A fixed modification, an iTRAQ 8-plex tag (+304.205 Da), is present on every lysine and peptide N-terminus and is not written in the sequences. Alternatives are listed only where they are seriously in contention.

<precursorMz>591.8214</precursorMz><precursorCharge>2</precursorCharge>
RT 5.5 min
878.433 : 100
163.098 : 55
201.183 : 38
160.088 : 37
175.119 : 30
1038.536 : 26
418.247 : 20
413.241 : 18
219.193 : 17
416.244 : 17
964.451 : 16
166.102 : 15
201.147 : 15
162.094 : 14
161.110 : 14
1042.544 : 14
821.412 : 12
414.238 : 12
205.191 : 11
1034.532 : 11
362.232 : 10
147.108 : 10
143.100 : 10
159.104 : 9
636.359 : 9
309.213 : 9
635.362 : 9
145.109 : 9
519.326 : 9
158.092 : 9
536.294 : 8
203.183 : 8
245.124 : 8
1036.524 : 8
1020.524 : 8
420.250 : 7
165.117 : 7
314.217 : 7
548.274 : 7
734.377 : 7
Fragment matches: 175.119 is y1 +R | 548.274 is y5 | 734.377 is y7 +SV | 821.412 is y8 +S | 362.232 is b1 +G | 536.294 is b3 +SS | 635.362 is b4 +V | 158.092 is y1-NH3 | 245.124 is y2-NH3
Sequences that fit:
- GSSVSQASR [90%]
Explained intensity: 15% | Protein: KN motif and ankyrin repeat domains 4 (A0A3Q1EZI1)

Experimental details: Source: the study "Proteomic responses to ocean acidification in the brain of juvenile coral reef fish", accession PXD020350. In terms of species, the sample is from Acanthochromis polyacanthus. Conditions of this sample: material: whole brain; time: juvenile, 5 weeks old; extract: protein, tryptic peptides, SCX fractionated; mixed channels: control and elevated CO2 (short-term, long-term, inter-generational) for sensitive and tolerant parental phenotypes. Protease used: trypsin. Tandem mass spectra were obtained on Q Exactive HF.